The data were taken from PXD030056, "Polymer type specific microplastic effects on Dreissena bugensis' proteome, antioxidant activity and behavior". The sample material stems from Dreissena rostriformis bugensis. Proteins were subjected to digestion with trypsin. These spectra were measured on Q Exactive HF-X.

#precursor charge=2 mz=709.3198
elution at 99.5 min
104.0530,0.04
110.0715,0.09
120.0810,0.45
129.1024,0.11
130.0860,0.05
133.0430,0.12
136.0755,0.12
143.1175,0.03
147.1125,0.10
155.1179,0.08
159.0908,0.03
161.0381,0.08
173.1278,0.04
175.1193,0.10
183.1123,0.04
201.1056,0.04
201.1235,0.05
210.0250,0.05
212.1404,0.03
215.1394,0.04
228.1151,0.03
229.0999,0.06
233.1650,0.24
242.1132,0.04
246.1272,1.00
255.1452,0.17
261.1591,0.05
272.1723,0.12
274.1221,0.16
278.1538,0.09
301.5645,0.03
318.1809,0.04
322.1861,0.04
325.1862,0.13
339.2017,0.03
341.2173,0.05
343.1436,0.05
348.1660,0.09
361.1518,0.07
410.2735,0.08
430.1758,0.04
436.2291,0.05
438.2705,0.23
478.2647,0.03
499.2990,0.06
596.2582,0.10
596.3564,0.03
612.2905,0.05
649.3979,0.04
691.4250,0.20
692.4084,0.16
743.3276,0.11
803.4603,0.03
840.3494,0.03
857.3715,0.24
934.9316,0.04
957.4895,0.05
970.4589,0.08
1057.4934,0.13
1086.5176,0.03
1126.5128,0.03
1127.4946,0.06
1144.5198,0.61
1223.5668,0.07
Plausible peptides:
#1 C[Carbamidomethyl]ISSLNFC[Carbamidomethyl]NFR (prob. 99%)
Chemical formula: C60H92N18O18S2
Calculated monoisotopic mass: 1416.6278 Da
Mass error: -2.0 ppm
Share of listed intensity explained: 53%
Bond coverage: 9 of 10
Protein match: MAM and LDL-receptor class A domain-containing protein 2 (DPMN_011741, A0A9D4N149)
Measured neutral mass: 1416.625 Da
Labelled peaks: {"120.0810": "imm(F)", "133.0430": "a1", "173.1278": "IS-CO internal", "175.1193": "y1", "183.1123": "IS-H2O internal", "201.1235": "IS internal", "246.1272": "a2", "274.1221": "b2", "322.1861": "y2", "343.1436": "b3-H2O", "361.1518": "b3", "430.1758": "b4-H2O", "436.2291": "y3", "596.2582": "y4", "743.3276": "y5", "840.3494": "y6-NH3", "857.3715": "y6", "970.4589": "y7", "1057.4934": "y8", "1126.5128": "y9-H2O", "1127.4946": "y9-NH3", "1144.5198": "y9"}